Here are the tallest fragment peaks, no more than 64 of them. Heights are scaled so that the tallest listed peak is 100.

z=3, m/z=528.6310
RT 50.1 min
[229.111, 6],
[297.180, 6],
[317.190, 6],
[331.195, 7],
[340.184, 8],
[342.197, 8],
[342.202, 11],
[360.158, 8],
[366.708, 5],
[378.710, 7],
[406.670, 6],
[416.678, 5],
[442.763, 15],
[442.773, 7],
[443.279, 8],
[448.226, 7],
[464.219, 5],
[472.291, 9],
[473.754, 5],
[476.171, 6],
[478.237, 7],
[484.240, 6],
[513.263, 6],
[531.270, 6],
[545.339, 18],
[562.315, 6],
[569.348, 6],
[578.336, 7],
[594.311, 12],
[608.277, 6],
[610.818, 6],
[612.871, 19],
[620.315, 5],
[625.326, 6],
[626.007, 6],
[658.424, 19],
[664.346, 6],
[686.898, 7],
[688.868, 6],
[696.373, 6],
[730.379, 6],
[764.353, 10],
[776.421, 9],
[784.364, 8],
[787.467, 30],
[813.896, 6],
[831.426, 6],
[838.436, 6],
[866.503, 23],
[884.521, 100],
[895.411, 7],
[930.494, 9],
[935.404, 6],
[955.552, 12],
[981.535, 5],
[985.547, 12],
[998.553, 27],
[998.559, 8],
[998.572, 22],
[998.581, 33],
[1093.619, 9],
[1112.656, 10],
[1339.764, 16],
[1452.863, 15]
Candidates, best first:
* MIDLLNPEILREK [99%]
Formula: C70H122N18O21S
Monoisotopic mass: 1582.8753 Da
Precursor mass error: -2.6 ppm
Source protein: Adenylosuccinate synthetase (purA, A0A3M7L9B8)
Protein positions: 147-159
Taxon: Chryseobacterium nematophagum
Neutral mass: 1582.871 Da
Labelled peaks:
[229.111, 6] = none,
[297.180, 6] = none,
[317.190, 6] = none,
[331.195, 7] = none,
[340.184, 8] = internal-PEI,
[342.197, 8] = none,
[342.202, 11] = internal-IDL,
[360.158, 8] = b3,
[366.708, 5] = none,
[378.710, 7] = none,
[406.670, 6] = none,
[416.678, 5] = none,
[442.763, 15] = y7++,
[442.773, 7] = none,
[443.279, 8] = none,
[448.226, 7] = none,
[464.219, 5] = none,
[472.291, 9] = none,
[473.754, 5] = none,
[476.171, 6] = none,
[478.237, 7] = none,
[484.240, 6] = none,
[513.263, 6] = none,
[531.270, 6] = none,
[545.339, 18] = y4,
[562.315, 6] = none,
[569.348, 6] = none,
[578.336, 7] = none,
[594.311, 12] = none,
[608.277, 6] = none,
[610.818, 6] = none,
[612.871, 19] = y10++,
[620.315, 5] = none,
[625.326, 6] = none,
[626.007, 6] = none,
[658.424, 19] = y5,
[664.346, 6] = none,
[686.898, 7] = none,
[688.868, 6] = none,
[696.373, 6] = none,
[730.379, 6] = none,
[764.353, 10] = none,
[776.421, 9] = none,
[784.364, 8] = none,
[787.467, 30] = y6,
[813.896, 6] = none,
[831.426, 6] = none,
[838.436, 6] = none,
[866.503, 23] = y7-H2O,
[884.521, 100] = y7,
[895.411, 7] = none,
[930.494, 9] = none,
[935.404, 6] = none,
[955.552, 12] = none,
[981.535, 5] = y8-NH3,
[985.547, 12] = none,
[998.553, 27] = none,
[998.559, 8] = y8,
[998.572, 22] = none,
[998.581, 33] = none,
[1093.619, 9] = none,
[1112.656, 10] = none,
[1339.764, 16] = y11,
[1452.863, 15] = none

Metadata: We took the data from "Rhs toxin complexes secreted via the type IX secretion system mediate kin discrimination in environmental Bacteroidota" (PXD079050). Sample species: Chryseobacterium nematophagum. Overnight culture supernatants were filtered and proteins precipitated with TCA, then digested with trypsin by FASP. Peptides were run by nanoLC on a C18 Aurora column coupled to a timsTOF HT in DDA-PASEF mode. Conditions of this sample: material: culture supernatant (secreted proteins); time: overnight culture; extract: TCA precipitation. Digestion enzyme: trypsin. The mass spectrometer was timsTOF HT.